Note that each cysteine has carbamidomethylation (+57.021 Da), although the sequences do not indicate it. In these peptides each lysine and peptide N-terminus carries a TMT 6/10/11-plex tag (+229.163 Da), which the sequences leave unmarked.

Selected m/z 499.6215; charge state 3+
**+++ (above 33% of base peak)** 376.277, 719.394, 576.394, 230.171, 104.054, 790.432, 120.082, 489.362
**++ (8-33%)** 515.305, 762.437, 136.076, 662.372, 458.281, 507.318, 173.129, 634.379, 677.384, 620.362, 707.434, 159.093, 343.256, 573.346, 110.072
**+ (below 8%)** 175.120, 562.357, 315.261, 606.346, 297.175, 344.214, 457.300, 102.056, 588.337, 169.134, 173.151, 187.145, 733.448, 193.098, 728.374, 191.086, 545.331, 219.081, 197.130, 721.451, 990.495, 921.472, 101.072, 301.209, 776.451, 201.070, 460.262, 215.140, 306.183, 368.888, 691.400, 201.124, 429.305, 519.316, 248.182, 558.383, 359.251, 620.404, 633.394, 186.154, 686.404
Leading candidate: IDGFGAMSLK (prob. 0.99)
PTMs: only the fixed ones | Elemental formula: C62[13C]8H115N13[15N]2O18S | Error: -3.2 ppm | Intensity explained: 73% | Bonds covered: 9 of 9 | Protein match: Alkylphosphonate uptake (H16_B1008, Q0K2H5) | Position in protein: 97-106 | Taxon: Cupriavidus necator | Measured neutral mass: 1495.843 Da
Fragment assignments:
  104.054 immonium M
  120.082 immonium F
  173.129 internal SL-CO
  191.086 internal MS-CO
  201.070 internal MS-H2O
  201.124 internal SL
  219.081 internal MS
  230.171 whole tag
  315.261 a(1)
  343.256 b(1)
  359.251 y(1)-NH3
  376.277 y(1)
  458.281 b(2)
  489.362 y(2)
  515.305 b(3)
  558.383 y(3)-H2O
  576.394 y(3)
  634.379 a(4)
  662.372 b(4)
  691.400 a(5)
  707.434 y(4)
  719.394 b(5)
  762.437 a(6)
  790.432 b(6)
  921.472 b(7)
  990.495 b(8)-H2O

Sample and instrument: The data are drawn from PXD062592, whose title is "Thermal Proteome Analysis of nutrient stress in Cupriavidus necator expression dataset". Sample: Cupriavidus necator H16. The sample: strain: H16; material: cells. Enzyme: trypsin. The experiment used Q Exactive as its mass spectrometer. Fragments with a clear isotope pattern were recalculated as singly charged ions.